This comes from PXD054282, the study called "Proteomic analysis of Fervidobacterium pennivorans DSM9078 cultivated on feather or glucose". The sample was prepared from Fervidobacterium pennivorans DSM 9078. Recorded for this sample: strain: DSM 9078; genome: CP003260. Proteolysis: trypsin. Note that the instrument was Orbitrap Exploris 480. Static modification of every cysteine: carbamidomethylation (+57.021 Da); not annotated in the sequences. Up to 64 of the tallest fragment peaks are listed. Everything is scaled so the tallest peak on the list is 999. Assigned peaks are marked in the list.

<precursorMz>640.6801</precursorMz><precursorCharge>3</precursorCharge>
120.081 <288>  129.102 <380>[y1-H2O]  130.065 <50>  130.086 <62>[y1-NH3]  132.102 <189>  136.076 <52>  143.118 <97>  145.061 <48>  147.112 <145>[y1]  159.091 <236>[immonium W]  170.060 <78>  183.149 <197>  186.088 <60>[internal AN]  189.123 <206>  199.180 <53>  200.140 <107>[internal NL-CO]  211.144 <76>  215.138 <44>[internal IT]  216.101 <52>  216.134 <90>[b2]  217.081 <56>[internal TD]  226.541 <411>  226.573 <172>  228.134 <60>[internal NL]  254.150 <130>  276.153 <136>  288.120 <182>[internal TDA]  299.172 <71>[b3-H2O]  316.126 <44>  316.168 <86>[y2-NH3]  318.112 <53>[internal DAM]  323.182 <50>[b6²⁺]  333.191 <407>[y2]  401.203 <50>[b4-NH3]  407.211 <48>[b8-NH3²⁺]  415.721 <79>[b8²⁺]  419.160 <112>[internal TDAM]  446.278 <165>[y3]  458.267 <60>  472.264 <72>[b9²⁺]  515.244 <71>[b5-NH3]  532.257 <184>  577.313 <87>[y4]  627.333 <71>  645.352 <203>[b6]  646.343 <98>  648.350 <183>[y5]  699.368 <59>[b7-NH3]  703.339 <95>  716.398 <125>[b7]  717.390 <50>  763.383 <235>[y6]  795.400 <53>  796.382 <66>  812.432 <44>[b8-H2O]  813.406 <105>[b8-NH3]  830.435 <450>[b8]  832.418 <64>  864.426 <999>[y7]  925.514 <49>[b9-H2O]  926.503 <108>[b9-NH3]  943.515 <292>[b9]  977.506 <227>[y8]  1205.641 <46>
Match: SKTTNLANLITDAMLWK, very high, 99%
Elemental formula: C85H142N22O26S | Mass error: -0.1 ppm | Matched intensity: 66% | Backbone bonds with an ion: 12 of 16 | Taxon: Fervidobacterium pennivorans | Observed mass: 1919.018 Da